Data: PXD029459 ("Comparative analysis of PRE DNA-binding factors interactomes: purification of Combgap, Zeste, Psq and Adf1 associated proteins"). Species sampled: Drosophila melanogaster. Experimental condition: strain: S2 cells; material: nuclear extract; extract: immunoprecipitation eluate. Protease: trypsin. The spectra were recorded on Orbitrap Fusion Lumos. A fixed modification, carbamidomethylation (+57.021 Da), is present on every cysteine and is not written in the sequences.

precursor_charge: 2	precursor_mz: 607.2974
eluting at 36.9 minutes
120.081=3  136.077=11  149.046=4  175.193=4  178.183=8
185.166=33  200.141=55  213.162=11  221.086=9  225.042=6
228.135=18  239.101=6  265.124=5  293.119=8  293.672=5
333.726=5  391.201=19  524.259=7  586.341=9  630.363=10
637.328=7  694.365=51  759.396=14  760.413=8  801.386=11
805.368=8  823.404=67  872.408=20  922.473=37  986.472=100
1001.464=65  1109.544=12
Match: NLYEGLTM[Oxidation]TR - very strong, 99%
Mods: oxidation on M8 | Elemental formula: C51H84N14O18S | Calculated mass: 1212.5809 Da | Error: -0.5 ppm | Matched intensity: 62% | Cleavages seen: 5 of 9 | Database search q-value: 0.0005 | Species: Drosophila melanogaster | Precursor neutral mass: 1212.580 Da
Ions assigned:
  524.26 y4
  637.33 y5 +L
  694.37 y6 +G
  823.40 y7 +E
  986.47 y8 +Y
  228.14 b2 +NL
  391.20 b3 +Y
  630.36 y6-CH4SO
  922.47 y8-CH4SO
  200.14 a2
  293.12 int. YE
  136.08 Imm-Y